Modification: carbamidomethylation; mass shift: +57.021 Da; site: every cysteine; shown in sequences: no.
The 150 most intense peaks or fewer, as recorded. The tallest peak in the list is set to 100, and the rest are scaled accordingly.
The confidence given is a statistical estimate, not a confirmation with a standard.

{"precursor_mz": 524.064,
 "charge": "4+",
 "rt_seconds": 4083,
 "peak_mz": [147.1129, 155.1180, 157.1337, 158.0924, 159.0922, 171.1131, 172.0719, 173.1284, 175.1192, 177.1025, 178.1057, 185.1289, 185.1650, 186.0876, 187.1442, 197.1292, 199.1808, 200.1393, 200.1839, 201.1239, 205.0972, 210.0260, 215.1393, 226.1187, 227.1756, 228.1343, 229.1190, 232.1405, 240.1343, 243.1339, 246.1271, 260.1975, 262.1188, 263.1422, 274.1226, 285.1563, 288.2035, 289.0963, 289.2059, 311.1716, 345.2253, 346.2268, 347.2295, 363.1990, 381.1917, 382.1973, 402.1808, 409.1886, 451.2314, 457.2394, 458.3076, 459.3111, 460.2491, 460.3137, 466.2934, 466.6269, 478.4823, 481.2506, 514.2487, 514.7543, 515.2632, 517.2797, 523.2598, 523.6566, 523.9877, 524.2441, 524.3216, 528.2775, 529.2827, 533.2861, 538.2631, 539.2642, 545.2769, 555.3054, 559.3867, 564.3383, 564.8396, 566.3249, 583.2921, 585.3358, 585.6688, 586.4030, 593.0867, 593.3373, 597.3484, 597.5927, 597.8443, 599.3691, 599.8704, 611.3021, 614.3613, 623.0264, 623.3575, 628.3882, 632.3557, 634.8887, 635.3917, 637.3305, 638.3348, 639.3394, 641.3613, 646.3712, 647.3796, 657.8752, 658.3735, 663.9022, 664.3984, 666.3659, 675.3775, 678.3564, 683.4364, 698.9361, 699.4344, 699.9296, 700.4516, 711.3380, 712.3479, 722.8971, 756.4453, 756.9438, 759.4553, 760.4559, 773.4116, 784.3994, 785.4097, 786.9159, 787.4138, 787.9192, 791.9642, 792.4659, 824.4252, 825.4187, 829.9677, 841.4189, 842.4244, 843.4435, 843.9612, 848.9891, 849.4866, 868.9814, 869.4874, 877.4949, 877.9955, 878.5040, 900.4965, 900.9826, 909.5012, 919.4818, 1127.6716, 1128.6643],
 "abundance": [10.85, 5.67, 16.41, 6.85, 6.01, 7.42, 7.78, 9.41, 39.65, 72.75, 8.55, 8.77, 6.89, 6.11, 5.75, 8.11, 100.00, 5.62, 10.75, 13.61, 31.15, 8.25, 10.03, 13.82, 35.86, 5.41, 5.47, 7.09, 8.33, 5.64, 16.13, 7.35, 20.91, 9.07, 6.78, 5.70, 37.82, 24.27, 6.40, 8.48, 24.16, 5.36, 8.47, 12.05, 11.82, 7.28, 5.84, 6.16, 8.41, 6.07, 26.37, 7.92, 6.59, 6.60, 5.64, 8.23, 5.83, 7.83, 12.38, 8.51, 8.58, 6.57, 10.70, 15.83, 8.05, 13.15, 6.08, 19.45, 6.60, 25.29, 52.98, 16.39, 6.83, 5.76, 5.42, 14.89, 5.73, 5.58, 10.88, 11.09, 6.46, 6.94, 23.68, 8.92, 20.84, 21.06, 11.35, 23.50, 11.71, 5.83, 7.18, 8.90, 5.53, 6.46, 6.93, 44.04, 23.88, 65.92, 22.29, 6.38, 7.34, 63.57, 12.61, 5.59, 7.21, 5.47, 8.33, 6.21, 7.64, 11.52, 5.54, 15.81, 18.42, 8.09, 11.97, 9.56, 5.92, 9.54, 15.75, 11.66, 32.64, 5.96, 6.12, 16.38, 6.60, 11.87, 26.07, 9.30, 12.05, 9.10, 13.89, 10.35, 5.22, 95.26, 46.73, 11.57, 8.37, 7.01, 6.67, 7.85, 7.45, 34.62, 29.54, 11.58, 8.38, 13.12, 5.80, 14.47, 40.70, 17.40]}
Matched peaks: 147.1129 y1+; 199.1808 a2+; 200.1839 a2+ iso1; 227.1756 b2+; 260.1975 y2+; 285.1563 internal-IGN; 347.2295 y3+; 559.3867 y5+; 564.3383 y10++; 564.8396 y10++ iso1; 566.3249 y16+++; 585.3358 y17+++; 585.6688 y17+++ iso1; 623.0264 y18+++; 623.3575 y18+++ iso1; 628.3882 y11++; 646.3712 b13++; 663.9022 y12++; 664.3984 y12++ iso1; 756.4453 y14++; 756.9438 y14++ iso1; 791.9642 y15++; 792.4659 y15++ iso1; 848.9891 y16++; 849.4866 y16++ iso1; 868.9814 y17-NH3++; 869.4874 y17-NH3++ iso1; 877.4949 y17++; 877.9955 y17++ iso1; 878.5040 y17++ iso2; 1127.6716 y10+
Best hit: LLIGNANAAKPDLDKVISLK (prob. 99%)
Monoisotopic mass: 2092.2256 Da | Matched intensity: 24% | Cleavages seen: 13 of 19 | Protein: Mitochondrial import receptor subunit TOM70 (TOMM70, O94826) | Residues: 340-359 | Order taken from the database: N7-A8, P11-L13, D14-K15, V16-I17

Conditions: The sample analysed here came from Homo sapiens. Recorded for this sample: material: lung tissue; clinical group: lung adenocarcinoma tumor; method: nanoLC-MS/MS, Q Exactive Plus, data-dependent, label-free. MS2 fragmentation method: HCD.